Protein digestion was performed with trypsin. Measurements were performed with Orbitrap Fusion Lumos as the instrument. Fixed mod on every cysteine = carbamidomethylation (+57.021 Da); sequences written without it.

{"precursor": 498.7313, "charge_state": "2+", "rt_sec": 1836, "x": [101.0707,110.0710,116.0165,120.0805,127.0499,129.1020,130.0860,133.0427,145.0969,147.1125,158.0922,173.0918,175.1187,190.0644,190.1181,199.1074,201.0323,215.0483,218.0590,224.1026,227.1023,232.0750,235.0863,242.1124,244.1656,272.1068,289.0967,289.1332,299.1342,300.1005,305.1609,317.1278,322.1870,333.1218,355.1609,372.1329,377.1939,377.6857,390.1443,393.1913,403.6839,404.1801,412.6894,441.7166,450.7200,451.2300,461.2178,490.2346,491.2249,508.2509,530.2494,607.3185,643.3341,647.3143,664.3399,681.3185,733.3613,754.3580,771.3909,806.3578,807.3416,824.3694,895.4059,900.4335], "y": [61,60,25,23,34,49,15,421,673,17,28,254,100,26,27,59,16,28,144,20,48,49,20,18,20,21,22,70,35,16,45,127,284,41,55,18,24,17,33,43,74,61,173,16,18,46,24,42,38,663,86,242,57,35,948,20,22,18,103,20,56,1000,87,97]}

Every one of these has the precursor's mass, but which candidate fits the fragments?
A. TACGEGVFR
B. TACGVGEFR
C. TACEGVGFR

Answer B: TACGVGEFR. A count of matched b and y ions gives 10 for A, 12 for B and 8 for C.

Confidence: 99%
Peak annotations: 120.0805 (imm. F); 133.0427 (imm. C(cam)); 145.0969 (a2); 158.0922 (y1-NH3); 173.0918 (b2); 175.1187 (y1); 190.0644 (int CG-CO); 218.0590 (int CG); 232.0750 (int AC); 289.0967 (int ACG); 305.1609 (y2-NH3); 317.1278 (int CGV); 322.1870 (y2); 333.1218 (b3); 372.1329 (b4-H2O); 390.1443 (b4); 403.6839 (y7-H2O++); 404.1801 (y7-NH3++); 412.6894 (y7++); 451.2300 (y3); 491.2249 (y4-NH3); 508.2509 (y4); 607.3185 (y5); 647.3143 (y6-NH3); 664.3399 (y6); 806.3578 (y7-H2O); 807.3416 (y7-NH3); 824.3694 (y7); 895.4059 (y8)